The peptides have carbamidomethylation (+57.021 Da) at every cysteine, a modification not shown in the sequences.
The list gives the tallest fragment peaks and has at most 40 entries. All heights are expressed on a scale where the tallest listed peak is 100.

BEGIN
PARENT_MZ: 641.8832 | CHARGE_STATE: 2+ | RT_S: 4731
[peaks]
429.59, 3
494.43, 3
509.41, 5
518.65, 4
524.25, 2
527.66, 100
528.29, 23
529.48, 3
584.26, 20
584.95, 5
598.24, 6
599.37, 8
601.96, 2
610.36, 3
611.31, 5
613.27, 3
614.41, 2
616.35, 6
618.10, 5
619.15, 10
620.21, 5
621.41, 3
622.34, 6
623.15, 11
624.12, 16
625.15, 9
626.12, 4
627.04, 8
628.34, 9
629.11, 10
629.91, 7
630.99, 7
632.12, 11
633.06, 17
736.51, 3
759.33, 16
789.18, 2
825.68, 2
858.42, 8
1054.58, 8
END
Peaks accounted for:
y(9)++	527.66
y(10)++	584.26
parent-H2O++	633.06
y(6)	759.33
y(7)	858.42
y(9)	1054.58
y(5)	622.34
y(4)	494.43
b(5)	524.25
b(7)	789.18
Candidate: DIPVVHQLLSR[+6.0201] (near certain, 99%)
Modified residues: a heavy SILAC label on R11
Chemical formula: C51[13C]6H97N17O16
Calculated monoisotopic mass: 1281.7500 Da
Share of listed intensity explained: 48%
Backbone bonds with an ion: 6 of 10
Organism: Mus musculus
Neutral mass: 1281.752 Da
Order not fixed by the main ion series: P3-V4, L8-R11

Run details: The sample derives from Mus musculus. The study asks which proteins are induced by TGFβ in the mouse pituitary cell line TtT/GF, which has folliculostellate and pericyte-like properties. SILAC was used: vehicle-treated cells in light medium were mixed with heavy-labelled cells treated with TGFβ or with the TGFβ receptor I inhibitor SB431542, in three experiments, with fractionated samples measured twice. Sample conditions: strain: TtT/GF; material: cultured cells; silac mix: vehicle (light) and TGFβ (heavy); fraction: fraction 15. The proteins were cleaved with trypsin. Spectra from LTQ Orbitrap. Expect fragment mass errors of up to 0.5 m/z.